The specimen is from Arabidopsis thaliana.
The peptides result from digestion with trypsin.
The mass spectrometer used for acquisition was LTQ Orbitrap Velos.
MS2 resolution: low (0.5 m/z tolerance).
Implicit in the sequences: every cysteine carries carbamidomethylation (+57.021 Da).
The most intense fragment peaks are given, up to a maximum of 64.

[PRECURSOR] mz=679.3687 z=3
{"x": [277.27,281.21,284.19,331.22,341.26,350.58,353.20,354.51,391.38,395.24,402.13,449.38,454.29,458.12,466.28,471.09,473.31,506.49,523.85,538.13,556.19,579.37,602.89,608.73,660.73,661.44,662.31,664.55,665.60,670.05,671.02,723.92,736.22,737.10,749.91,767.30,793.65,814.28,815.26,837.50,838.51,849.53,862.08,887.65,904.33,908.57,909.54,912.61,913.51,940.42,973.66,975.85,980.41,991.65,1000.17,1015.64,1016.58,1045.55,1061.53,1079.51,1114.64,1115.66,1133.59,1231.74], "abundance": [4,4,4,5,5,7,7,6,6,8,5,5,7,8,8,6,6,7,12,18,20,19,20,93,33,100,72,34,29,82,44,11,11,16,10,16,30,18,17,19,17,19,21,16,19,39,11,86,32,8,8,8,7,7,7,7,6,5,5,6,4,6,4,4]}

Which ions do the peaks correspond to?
[(538.13, "y4"), (837.50, "y7"), (908.57, "y8"), (1045.55, "y9"), (736.22, "y13++"), (793.65, "y14++"), (862.08, "y15++"), (912.61, "y16++"), (608.73, "y16+++"), (991.65, "b9"), (664.55, "b12++"), (749.91, "b14++"), (814.28, "b15++"), (661.44, "b6-NH3"), (887.65, "b8-NH3"), (973.66, "b9-H2O"), (556.19, "b10-H2O++ or b10-NH3++"), (904.33, "b8 or y16-NH3++"), (909.54, "y8 M+1")]

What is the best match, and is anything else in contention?
1. LVTHNLLISHAEAVEAYR, 99%